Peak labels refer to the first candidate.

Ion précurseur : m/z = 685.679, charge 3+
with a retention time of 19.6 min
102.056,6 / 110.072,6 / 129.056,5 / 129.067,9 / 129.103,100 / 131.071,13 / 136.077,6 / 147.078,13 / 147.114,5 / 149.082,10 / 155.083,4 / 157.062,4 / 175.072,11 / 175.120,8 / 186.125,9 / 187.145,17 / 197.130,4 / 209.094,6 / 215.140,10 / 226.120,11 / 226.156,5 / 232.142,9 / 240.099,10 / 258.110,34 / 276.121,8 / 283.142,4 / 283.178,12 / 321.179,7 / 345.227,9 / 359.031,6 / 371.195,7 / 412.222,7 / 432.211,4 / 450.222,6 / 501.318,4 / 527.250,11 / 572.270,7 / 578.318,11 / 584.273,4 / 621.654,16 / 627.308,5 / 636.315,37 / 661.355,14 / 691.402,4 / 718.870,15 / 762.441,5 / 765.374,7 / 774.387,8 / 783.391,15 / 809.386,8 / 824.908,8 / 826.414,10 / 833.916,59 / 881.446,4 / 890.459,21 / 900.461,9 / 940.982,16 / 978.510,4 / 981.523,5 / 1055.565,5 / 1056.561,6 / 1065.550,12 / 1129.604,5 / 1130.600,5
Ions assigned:
- 129.103: y1-H2O
- 833.916: y16(2+)
- 258.110: b3-H2O
- 890.459: y17(2+)
- 187.145: int TL-CO
- 940.982: y18(2+)
- 718.870: y14(2+)
- 783.391: y15(2+)
- 661.355: y13(2+)
- 147.078: a2
- 1065.550: y10
- 175.072: b2
- 578.318: y5
- 215.140: int TL
- 129.067: int GA
- 824.908: y16-H2O(2+)
- 276.121: b3
- 774.387: y15-H2O(2+)
- 321.179: y3
- 371.195: b4-H2O
- 450.222: y4
- 102.056: imm. E
- 147.114: y1
- 762.441: y7
- 881.446: y17-H2O(2+)
- 157.062: b2-H2O
- 432.211: y4-H2O
- 197.130: int TL-H2O
- 691.402: y6
- 978.510: y9
Candidates, best first: {"SSTLTEDGAKSSEAIKESSK": 0.99}
Mods: none
Bond coverage: 14 of 19
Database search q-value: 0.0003
Source protein: AT-rich interactive domain-containing protein 1A (ARID1A, O14497)
Location: 1919-1938
Taxon: Homo sapiens
Observed mass: 2054.015 Da

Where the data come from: The sample originates from Homo sapiens. Conditions of this sample: treatment: BRG1 immunoprecipitation; extract: chromatin-bound proteins (RIME); method: Q Exactive HF, data-dependent MS2, label-free. The sample was digested using trypsin. The experiment used HCD for fragmentation.